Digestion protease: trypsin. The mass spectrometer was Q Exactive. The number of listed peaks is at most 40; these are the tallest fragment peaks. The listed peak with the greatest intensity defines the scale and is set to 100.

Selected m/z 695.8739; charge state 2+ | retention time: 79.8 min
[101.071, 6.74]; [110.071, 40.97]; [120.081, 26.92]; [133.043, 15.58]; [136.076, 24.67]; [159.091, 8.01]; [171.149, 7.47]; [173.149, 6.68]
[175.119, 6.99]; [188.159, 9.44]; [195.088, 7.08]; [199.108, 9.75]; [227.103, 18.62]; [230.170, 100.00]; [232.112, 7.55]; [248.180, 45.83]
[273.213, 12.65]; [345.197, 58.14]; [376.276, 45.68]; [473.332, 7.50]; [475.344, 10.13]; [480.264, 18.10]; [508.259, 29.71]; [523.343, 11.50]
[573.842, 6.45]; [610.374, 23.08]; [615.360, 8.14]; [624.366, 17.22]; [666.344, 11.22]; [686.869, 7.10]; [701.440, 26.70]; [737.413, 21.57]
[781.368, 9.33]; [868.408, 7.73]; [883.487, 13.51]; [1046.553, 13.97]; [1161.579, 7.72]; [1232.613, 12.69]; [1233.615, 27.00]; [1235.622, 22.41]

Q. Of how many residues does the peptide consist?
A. Peptide length = 7 residues.

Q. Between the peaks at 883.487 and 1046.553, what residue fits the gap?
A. The spacing comes out at 163.066. That corresponds to tyrosine (Y), residue mass 163.063.

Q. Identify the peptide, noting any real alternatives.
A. (+229.16)-DYWSSFK(+229.16) (0.98)

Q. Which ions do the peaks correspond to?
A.
120.081 → F immonium
136.076 → Y immonium
159.091 → W immonium
230.170 → cleaved tag
345.197 → b1
376.276 → y1
480.264 → a2
508.259 → b2
523.343 → y2
610.374 → y3
666.344 → a3
686.869 → p-H2O++
781.368 → b4
868.408 → b5
883.487 → y5
1046.553 → y6

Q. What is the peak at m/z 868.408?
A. m/z 868.408 is labelled b5, which refers to the first 5 residues (DYWSS), charge 1+.

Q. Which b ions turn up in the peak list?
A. b1, b2, b4 and b5.

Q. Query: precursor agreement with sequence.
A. Using the theoretical m/z of 695.8740, one obtains an error of -0.1 ppm.

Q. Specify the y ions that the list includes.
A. y1, y2, y3, y5 and y6.